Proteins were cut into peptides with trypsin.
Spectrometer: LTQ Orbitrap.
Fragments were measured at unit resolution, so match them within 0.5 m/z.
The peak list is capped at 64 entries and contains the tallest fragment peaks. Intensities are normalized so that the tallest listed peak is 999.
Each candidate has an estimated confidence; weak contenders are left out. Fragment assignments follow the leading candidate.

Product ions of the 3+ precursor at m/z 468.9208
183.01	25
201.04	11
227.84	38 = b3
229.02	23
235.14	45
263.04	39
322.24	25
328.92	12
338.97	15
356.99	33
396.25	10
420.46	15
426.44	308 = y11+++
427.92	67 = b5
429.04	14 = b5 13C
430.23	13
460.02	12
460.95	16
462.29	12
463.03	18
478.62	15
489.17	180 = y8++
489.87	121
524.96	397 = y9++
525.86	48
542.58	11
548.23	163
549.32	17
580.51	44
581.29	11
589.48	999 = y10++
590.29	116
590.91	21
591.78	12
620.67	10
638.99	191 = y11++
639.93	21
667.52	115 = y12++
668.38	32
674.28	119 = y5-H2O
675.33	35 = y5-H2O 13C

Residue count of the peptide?
13 residues.

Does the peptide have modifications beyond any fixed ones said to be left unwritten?
Negative.

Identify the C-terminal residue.
Arginine (R)

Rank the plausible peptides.
AGVEAGEVIKEFR
Confidence: 99%